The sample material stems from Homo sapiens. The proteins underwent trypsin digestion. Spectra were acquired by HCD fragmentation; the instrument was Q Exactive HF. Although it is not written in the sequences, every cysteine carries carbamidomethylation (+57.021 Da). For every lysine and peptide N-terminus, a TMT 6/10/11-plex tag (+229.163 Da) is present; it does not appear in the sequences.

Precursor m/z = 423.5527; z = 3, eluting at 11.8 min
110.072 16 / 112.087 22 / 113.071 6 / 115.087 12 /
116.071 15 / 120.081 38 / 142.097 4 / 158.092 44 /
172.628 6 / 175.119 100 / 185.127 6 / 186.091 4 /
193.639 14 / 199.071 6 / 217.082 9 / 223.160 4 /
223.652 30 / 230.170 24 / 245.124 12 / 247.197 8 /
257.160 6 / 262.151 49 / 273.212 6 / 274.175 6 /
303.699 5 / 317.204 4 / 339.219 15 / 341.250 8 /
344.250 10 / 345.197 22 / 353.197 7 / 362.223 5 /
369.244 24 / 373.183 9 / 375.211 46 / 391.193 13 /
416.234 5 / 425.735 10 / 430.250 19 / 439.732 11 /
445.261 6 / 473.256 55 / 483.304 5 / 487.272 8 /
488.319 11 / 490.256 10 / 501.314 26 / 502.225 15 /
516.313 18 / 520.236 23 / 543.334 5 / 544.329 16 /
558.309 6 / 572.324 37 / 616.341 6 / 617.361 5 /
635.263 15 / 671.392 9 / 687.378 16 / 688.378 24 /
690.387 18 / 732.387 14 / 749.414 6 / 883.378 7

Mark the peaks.
m/z 175.12: y1 +R
m/z 262.15: y2 +S
m/z 391.19: y3 +E
m/z 520.24: y4 +E
m/z 635.26: y5 +D
m/z 883.38: y7 +FT
m/z 193.64: b1++ +R
m/z 749.41: b4 +FTD
m/z 375.21: b4++
m/z 439.73: b5++ +E
m/z 158.09: y1-NH3
m/z 245.12: y2-NH3
m/z 373.18: y3-H2O
m/z 502.23: y4-H2O
m/z 516.31: b2-NH3
m/z 617.36: b3-NH3
m/z 732.39: b4-NH3
m/z 199.07: int. TD-H2O
m/z 217.08: int. TD
m/z 112.09: R-NH3 immonium
m/z 120.08: F immonium
m/z 230.17: cleaved tag

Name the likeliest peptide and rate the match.
#1 RFTDEESR, probability 0.99